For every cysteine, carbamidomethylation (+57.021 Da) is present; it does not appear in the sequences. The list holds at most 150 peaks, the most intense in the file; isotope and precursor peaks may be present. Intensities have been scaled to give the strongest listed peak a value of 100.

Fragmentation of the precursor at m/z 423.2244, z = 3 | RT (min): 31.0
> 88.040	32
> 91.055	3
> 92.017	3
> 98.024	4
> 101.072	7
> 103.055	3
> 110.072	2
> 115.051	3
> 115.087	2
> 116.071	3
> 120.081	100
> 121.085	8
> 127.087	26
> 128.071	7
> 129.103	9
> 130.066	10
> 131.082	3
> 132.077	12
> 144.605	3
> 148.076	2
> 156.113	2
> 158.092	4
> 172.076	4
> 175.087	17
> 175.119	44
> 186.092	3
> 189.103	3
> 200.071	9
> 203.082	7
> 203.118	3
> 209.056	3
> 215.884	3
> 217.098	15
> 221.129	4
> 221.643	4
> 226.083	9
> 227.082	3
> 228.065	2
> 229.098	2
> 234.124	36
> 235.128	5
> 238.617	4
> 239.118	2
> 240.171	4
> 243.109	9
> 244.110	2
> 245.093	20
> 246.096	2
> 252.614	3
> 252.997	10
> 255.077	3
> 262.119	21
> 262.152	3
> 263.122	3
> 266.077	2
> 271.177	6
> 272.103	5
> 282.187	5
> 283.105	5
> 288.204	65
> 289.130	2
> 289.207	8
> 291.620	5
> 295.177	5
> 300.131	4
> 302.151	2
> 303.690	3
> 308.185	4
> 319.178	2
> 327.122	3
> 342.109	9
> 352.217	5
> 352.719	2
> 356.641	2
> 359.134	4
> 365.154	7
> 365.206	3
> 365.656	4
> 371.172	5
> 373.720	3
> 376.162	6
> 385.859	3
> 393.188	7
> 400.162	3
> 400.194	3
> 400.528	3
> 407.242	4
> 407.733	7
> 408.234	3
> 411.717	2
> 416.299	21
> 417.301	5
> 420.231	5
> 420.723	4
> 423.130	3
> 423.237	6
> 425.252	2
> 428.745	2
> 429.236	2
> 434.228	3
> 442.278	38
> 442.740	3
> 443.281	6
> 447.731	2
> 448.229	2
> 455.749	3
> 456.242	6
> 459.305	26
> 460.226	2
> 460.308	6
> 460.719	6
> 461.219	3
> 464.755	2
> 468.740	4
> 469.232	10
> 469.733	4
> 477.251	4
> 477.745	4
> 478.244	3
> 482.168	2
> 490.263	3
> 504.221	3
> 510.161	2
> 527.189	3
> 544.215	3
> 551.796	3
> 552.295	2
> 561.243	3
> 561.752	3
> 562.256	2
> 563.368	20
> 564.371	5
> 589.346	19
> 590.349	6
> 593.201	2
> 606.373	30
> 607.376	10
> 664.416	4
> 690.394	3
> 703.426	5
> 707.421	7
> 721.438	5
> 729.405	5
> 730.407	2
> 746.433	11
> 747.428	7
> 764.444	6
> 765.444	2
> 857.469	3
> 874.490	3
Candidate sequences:
- NFNQGTFK(carb)IR	0.90
Formula: C56H86N18O16
Calculated monoisotopic mass: 1266.6469 Da
Mass error: +3.5 ppm
Share of listed intensity explained: 51%
Protein match: Putative Nitrite oxidoreductase, cytochrome c containing membrane subunit (NITINOP_3335, A0A0S4KV82)
Protein's organism: Candidatus Nitrospira
Observed mass: 1266.651 Da
Peak annotations:
immonium Q: 101.072
immonium F: 120.081
immonium F 13C: 121.085
y2++: 144.605
y1-NH3: 158.092
y1: 175.119
y3-NH3++: 221.643
a2: 234.124
a2 13C: 235.128
internal-NQ: 243.109
internal-NQ 13C: 244.110
b2-NH3: 245.093
b2-NH3 13C: 246.096
b2: 262.119
b2 13C: 263.122
y2-NH3: 271.177
y2: 288.204
y2 13C: 289.207
y4-NH3++: 295.177
internal-NQG: 300.131
y4++: 303.690
internal-FK(carb): 319.178
b3-NH3: 359.134
y6-H2O++: 373.720
b3: 376.162
y3-NH3: 442.278
y3-NH3 13C: 443.281
y3: 459.305
y3 13C: 460.308
b4: 504.221
b5-NH3: 544.215
b5: 561.243
y4-NH3: 589.346
y4-NH3 13C: 590.349
y4: 606.373
y4 13C: 607.376
y5-NH3: 690.394
y5: 707.421
y6-H2O: 746.433
y6: 764.444
y6 13C: 765.444
y7-H2O: 874.490

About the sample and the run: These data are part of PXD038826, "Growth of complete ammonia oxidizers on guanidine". Sample organism: Candidatus Nitrospira inopinata. Cells lysed in urea/thiourea, reduced with DTT, alkylated with iodoacetamide, trypsin digested, desalted on C18 ZipTips; nanoLC-MS on Q Exactive HF, Orbitrap MS 350-1550 m/z at 120,000 resolution. The digestion used trypsin. Instrument: Q Exactive HF, HCD.